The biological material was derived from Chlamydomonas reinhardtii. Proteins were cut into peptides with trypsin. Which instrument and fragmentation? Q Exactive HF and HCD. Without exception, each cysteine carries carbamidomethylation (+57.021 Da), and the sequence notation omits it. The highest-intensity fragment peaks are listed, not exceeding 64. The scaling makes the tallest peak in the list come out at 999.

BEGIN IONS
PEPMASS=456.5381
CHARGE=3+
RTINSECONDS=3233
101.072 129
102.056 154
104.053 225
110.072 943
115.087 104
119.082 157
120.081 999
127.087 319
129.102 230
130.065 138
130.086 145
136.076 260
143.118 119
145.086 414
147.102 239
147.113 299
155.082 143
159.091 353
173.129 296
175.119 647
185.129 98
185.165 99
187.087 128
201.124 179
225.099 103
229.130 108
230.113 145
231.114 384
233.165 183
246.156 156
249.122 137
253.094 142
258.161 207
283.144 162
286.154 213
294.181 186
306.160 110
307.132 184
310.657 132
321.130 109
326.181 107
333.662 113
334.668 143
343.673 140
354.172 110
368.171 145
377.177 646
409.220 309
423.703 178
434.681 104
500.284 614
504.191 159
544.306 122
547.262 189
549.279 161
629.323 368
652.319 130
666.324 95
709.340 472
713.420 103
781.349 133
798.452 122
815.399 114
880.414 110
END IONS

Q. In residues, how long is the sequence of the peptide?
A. Its length is 11 residues.

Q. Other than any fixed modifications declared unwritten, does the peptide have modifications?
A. The answer is no.

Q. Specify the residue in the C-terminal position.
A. Residue: arginine (R).

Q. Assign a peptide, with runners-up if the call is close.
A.
#1 QFMDHGGWYAR - confident, 99%

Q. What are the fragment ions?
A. F immonium 120.08 | H immonium 110.07 | y1+ 175.12 | y6+ 709.34 | W immonium 159.09 | y3+ 409.22 | Y immonium 136.08 | M immonium 104.05 | y7++ 423.70 | b4-H2O+ 504.19 | y2+ 246.16 | y5+ 652.32 | a1+ 101.07 | b5-H2O++ 321.13 | y2-NH3+ 229.13

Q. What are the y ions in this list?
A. y1, y2, y3, y5, y6 and y7.